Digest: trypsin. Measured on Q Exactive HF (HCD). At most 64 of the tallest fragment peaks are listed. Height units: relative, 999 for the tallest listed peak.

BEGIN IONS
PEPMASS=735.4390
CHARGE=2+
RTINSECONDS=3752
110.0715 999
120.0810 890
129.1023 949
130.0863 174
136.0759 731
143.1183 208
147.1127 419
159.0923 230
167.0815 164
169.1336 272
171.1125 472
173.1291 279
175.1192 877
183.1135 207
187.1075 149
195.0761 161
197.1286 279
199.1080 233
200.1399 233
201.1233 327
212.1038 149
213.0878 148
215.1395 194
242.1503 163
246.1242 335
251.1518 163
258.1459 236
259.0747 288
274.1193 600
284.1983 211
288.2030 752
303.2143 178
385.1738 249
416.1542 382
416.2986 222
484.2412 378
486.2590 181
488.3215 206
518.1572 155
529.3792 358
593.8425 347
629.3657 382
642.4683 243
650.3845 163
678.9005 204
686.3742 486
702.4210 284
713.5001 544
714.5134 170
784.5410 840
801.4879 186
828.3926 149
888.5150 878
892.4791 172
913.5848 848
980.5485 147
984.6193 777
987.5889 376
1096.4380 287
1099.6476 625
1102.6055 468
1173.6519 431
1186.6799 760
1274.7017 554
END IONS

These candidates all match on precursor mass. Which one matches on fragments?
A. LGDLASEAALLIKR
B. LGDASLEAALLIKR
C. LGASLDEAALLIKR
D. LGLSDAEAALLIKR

Choose D, LGLSDAEAALLIKR. Count the b and y ions that match: 11 for A, 11 for B, 12 for C and 17 for D.

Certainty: 99%
Interpreted peaks: {"175.1192": "y1", "913.5848": "y8", "784.5410": "y7", "984.6193": "y9", "1186.6799": "y11", "1099.6476": "y10", "713.5001": "y6", "171.1125": "b2", "529.3792": "y4", "593.8425": "y11^2", "642.4683": "y5", "258.1459": "internal GLS", "416.2986": "y3", "284.1983": "b3", "143.1183": "a2", "678.9005": "y13^2", "486.2590": "b5", "303.2143": "y2", "650.3845": "y12^2"}
Further peaks fit a co-eluting peptide: VPTADVSVVDLTVR [z=2] - b2 197.1286, b5 484.2412, y4 488.3215, y7 801.4879, y8 888.5150, y9 987.5889, y10 1102.6055, y11 1173.6519, y12 1274.7017